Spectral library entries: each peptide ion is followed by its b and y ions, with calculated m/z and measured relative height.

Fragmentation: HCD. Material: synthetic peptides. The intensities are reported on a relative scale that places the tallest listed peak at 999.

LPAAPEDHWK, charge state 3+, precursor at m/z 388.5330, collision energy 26
peak 147.11 I=38 <y1>; peak 211.14 I=57 <b2>; peak 235.63 I=75 <y3^2>;
peak 293.14 I=132 <y4^2>; peak 333.19 I=113 <y2>; peak 406.19 I=999 <y6^2>;
peak 441.71 I=245 <y7^2>; peak 470.25 I=113 <y3>; peak 477.23 I=113 <y8^2>;
peak 525.75 I=396 <y9^2>; peak 585.28 I=113 <y4>; peak 714.32 I=75 <y5>;
peak 811.37 I=566 <y6>; peak 882.41 I=245 <y7>; peak 953.45 I=170 <y8>

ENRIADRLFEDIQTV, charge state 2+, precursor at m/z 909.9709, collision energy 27
peak 219.13 I=20 <y2>; peak 347.19 I=30 <y3>; peak 400.19 I=20 <b3>;
peak 558.30 I=40 <b9^2>; peak 622.82 I=80 <b10^2>; peak 680.34 I=999 <b11^2>;
peak 699.34 I=270 <b6>; peak 736.88 I=40 <b12^2>; peak 800.91 I=110 <b13^2>;
peak 845.45 I=330 <y14^2>; peak 851.41 I=90 <y7>; peak 1120.60 I=200 <y9>;
peak 1359.67 I=20 <b11>; peak 1419.75 I=30 <y12>

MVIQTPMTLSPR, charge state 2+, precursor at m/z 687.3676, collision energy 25
peak 175.12 I=27 <y1>; peak 231.12 I=493 <b2>; peak 272.17 I=27 <y2>;
peak 344.20 I=133 <b3>; peak 359.20 I=93 <y3>; peak 472.26 I=80 <b4>;
peak 515.77 I=67 <y9^2>; peak 572.31 I=226 <y10^2>; peak 573.31 I=253 <b5>;
peak 801.43 I=999 <y7>; peak 902.48 I=613 <y8>; peak 1030.54 I=386 <y9>;
peak 1143.62 I=186 <y10>

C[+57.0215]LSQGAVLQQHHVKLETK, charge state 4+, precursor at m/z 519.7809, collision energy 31
peak 147.11 I=130 <y1>; peak 248.16 I=420 <y2>; peak 274.12 I=220 <b2>;
peak 361.15 I=100 <b3>; peak 377.20 I=70 <y3>; peak 427.76 I=40 <y7^2>;
peak 454.26 I=180 <y11^3>; peak 487.28 I=90 <y12^3>; peak 489.21 I=70 <b4>;
peak 490.29 I=150 <y4>; peak 496.29 I=130 <y8^2>; peak 529.97 I=70 <y14^3>;
peak 546.23 I=330 <b5>; peak 560.32 I=100 <y9^2>; peak 567.31 I=130 <b15^3>;
peak 572.66 I=10 <y15^3>; peak 601.67 I=40 <y16^3>; peak 617.27 I=230 <b6>;
peak 618.38 I=150 <y5>; peak 624.35 I=310 <y10^2>; peak 680.89 I=999 <y11^2>;
peak 716.34 I=110 <b7>; peak 717.45 I=100 <y6>; peak 730.42 I=480 <y12^2>;
peak 765.94 I=110 <y13^2>; peak 794.45 I=569 <y14^2>; peak 829.42 I=10 <b8>;
peak 850.46 I=90 <b15^2>; peak 854.51 I=180 <y7>; peak 991.57 I=110 <y8>;
peak 1119.63 I=30 <y9>

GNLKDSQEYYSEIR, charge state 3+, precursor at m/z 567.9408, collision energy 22
peak 172.07 I=150 <b2>; peak 175.12 I=50 <y1>; peak 252.64 I=30 <y4^2>;
peak 285.16 I=60 <b3>; peak 288.20 I=130 <y2>; peak 308.16 I=10 <b6^2>;
peak 334.17 I=270 <y5^2>; peak 372.19 I=80 <b7^2>; peak 413.25 I=20 <b4>;
peak 415.71 I=230 <y6^2>; peak 417.25 I=150 <y3>; peak 436.71 I=320 <b8^2>;
peak 480.23 I=20 <y7^2>; peak 504.28 I=939 <y4>; peak 518.24 I=170 <b9^2>;
peak 528.28 I=20 <b5>; peak 544.26 I=10 <y8^2>; peak 599.77 I=60 <b10^2>;
peak 615.31 I=40 <b6>; peak 643.29 I=30 <b11^2>; peak 667.34 I=999 <y5>;
peak 709.33 I=100 <y11^2>; peak 743.37 I=160 <b7>; peak 765.88 I=100 <y12^2>;
peak 830.40 I=320 <y6>; peak 872.41 I=480 <b8>; peak 959.45 I=100 <y7>;
peak 1035.47 I=160 <b9>

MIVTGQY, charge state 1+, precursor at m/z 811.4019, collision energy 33
peak 182.08 I=50 <y1>; peak 245.13 I=999 <b2>; peak 310.14 I=200 <y2>;
peak 344.20 I=330 <b3>; peak 367.16 I=100 <y3>; peak 445.25 I=190 <b4>;
peak 468.21 I=150 <y4>; peak 502.27 I=50 <b5>; peak 567.28 I=60 <y5>;
peak 630.33 I=30 <b6>

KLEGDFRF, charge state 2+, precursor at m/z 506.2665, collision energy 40
peak 166.09 I=20 <y1>; peak 242.19 I=50 <b2>; peak 322.19 I=380 <y2>;
peak 371.23 I=20 <b3>; peak 469.26 I=999 <y3>; peak 543.28 I=30 <b5>;
peak 584.28 I=30 <y4>; peak 641.30 I=260 <y5>; peak 690.35 I=10 <b6>;
peak 770.35 I=559 <y6>; peak 883.43 I=500 <y7>

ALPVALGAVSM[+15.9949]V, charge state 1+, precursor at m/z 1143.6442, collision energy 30
peak 265.12 I=250 <y2>; peak 282.18 I=250 <b3>; peak 352.15 I=649 <y3>;
peak 381.25 I=699 <b4>; peak 451.22 I=160 <y4>; peak 452.29 I=999 <b5>;
peak 565.37 I=470 <b6>; peak 579.28 I=170 <y6>; peak 622.39 I=460 <b7>;
peak 692.36 I=220 <y7>; peak 693.43 I=909 <b8>; peak 763.40 I=170 <y8>;
peak 792.50 I=250 <b9>; peak 879.53 I=120 <b10>; peak 959.52 I=290 <y10>

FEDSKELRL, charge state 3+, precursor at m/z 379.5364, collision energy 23
peak 132.10 I=10 <y1>; peak 277.12 I=150 <b2>; peak 288.20 I=40 <y2>;
peak 304.14 I=20 <b5^2>; peak 329.72 I=70 <y5^2>; peak 368.66 I=10 <b6^2>;
peak 373.23 I=699 <y6^2>; peak 392.15 I=160 <b3>; peak 401.29 I=170 <y3>;
peak 430.75 I=659 <y7^2>; peak 479.18 I=10 <b4>; peak 495.27 I=999 <y8^2>;
peak 530.33 I=310 <y4>; peak 658.42 I=30 <y5>; peak 745.46 I=20 <y6>

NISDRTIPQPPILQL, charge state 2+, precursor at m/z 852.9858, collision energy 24
peak 228.13 I=50 <b2>; peak 260.16 I=110 <y2>; peak 373.24 I=120 <y3>;
peak 513.27 I=30 <b9^2>; peak 561.80 I=60 <b10^2>; peak 583.38 I=40 <y5>;
peak 586.29 I=20 <b5>; peak 610.33 I=60 <b11^2>; peak 666.87 I=110 <b12^2>;
peak 680.43 I=899 <y6>; peak 687.34 I=30 <b6>; peak 723.41 I=120 <b13^2>;
peak 739.42 I=20 <y13^2>; peak 787.44 I=150 <b14^2>; peak 800.43 I=689 <b7>;
peak 808.49 I=20 <y7>; peak 897.48 I=20 <b8>; peak 905.55 I=440 <y8>;
peak 1025.54 I=999 <b9>; peak 1122.59 I=30 <b10>; peak 1332.73 I=220 <b12>;
peak 1445.81 I=210 <b13>; peak 1477.84 I=60 <y13>

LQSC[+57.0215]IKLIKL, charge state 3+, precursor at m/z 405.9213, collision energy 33
peak 132.10 I=380 <y1>; peak 242.15 I=150 <b2>; peak 260.20 I=999 <y2>;
peak 329.18 I=20 <b3>; peak 373.28 I=240 <y3>; peak 444.29 I=40 <y7^2>;
peak 486.36 I=90 <y4>; peak 487.81 I=160 <y8^2>; peak 542.83 I=190 <b9^2>;
peak 614.46 I=280 <y5>; peak 727.54 I=130 <y6>; peak 730.39 I=90 <b6>;
peak 843.48 I=90 <b7>; peak 887.57 I=60 <y7>; peak 956.56 I=10 <b8>;
peak 974.61 I=60 <y8>

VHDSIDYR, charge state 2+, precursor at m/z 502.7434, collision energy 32
peak 175.12 I=60 <y1>; peak 237.13 I=460 <b2>; peak 334.16 I=20 <b6^2>;
peak 338.18 I=999 <y2>; peak 352.16 I=100 <b3>; peak 439.19 I=30 <b4>;
peak 453.21 I=569 <y3>; peak 566.29 I=30 <y4>; peak 653.33 I=240 <y5>;
peak 667.30 I=80 <b6>; peak 768.35 I=739 <y6>; peak 905.41 I=40 <y7>

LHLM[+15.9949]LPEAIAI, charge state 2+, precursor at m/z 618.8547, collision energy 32
peak 132.10 I=230 <y1>; peak 203.14 I=420 <y2>; peak 251.15 I=70 <b2>;
peak 316.22 I=10 <y3>; peak 361.21 I=70 <b6^2>; peak 364.23 I=80 <b3>;
peak 425.73 I=120 <b7^2>; peak 461.25 I=200 <b8^2>; peak 511.27 I=200 <b4>;
peak 517.79 I=20 <b9^2>; peak 624.35 I=519 <b5>; peak 721.41 I=10 <b6>;
peak 850.45 I=330 <b7>; peak 921.49 I=999 <b8>; peak 1034.57 I=190 <b9>;
peak 1105.61 I=60 <b10>